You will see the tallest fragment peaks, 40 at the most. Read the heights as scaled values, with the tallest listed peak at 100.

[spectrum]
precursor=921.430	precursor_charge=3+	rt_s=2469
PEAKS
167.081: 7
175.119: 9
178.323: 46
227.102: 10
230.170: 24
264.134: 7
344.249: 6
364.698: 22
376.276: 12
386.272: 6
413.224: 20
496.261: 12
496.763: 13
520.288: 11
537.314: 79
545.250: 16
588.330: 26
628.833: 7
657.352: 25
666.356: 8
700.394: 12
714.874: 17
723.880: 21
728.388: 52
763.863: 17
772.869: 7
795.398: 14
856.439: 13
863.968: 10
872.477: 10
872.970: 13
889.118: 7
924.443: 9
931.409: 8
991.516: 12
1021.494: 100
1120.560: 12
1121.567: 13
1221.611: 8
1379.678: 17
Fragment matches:
| m/z | ion |
|---|---|
| 175.119 | y1 |
| 227.102 | int PE |
| 230.170 | tag ion |
| 364.698 | b5-H3PO4^2 |
| 386.272 | b1 |
| 413.224 | b6-H3PO4^2 |
| 520.288 | y5-NH3 |
| 537.314 | y5 |
| 545.250 | b8-H3PO4^2 |
| 588.330 | b3 |
| 657.352 | b4-H3PO4 |
| 666.356 | y6 |
| 728.388 | b5-H3PO4 |
| 772.869 | b13-H3PO4^2 |
| 795.398 | y7 |
| 924.443 | y8 |
| 1021.494 | y9 |
| 1120.560 | y10 |
| 1121.567 | y10+i |
| 1221.611 | y11 |
| 1379.678 | y13 |
Peptide: [TMT6plex]-RSDS[Phospho]APPS[Phospho]PVSATVPEEEPPAPR
Conf.: 95%
Other contenders: none in contention
PTMs: a TMT 6/10/11-plex tag on the N-terminus, phosphorylation on S4 and phosphorylation on S8 | Calculated mass: 2761.2564 Da | Backbone bonds with an ion: 11 of 22 | Protein: Junctophilin-2 (Jph2, Q9ET78) | Organism: Mus musculus | Neutral mass: 2761.268 Da | Order not fixed by the main ion series: S2-D3, S4-V10, S11-A12, P19-P22

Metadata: This sample is of Mus musculus origin. Recorded for this sample: strain: C57BL/6J; material: quadriceps muscle; extract: TiO2 phosphopeptide enrichment (acetyl-lysine flow-through); sex: male; mixed groups: young, aged, aged + Corylin, pooled reference. The digestion used trypsin. Acquisition was done on Orbitrap Fusion Lumos.